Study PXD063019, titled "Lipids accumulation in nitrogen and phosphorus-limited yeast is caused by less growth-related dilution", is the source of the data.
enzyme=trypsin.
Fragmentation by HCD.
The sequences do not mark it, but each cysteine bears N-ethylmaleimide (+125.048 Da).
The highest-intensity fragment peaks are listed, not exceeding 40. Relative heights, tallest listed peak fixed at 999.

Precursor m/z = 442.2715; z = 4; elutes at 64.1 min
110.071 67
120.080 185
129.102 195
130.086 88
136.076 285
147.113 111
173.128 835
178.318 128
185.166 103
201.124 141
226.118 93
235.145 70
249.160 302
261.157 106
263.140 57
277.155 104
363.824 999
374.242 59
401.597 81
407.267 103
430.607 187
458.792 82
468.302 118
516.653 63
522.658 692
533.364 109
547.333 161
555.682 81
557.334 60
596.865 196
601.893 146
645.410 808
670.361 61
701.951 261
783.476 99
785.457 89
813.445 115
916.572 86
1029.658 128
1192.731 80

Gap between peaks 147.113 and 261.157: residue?
A gap of 114.044 fits asparagine (N), residue mass 114.043.

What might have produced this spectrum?
TVYLSHLRPILVINK
Confidence: high, 99%
Also possible: none

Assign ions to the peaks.
147.11 (y1) | 261.16 (y2) | 374.24 (y3) | 533.36 (y9^2) | 601.89 (y10^2) | 401.60 (y10^3) | 645.41 (y11^2) | 430.61 (y11^3) | 701.95 (y12^2) | 468.30 (y12^3) | 783.48 (y13^2) | 522.66 (y13^3) | 555.68 (y14^3) | 201.12 (b2) | 129.10 (y1-18) | 130.09 (y1-17) | 173.13 (a2) | 235.15 (int(VY-28)) | 249.16 (int(YL-28)) | 263.14 (int(VY)) | 277.16 (int(YL)) | 110.07 (H immonium) | 136.08 (Y immonium)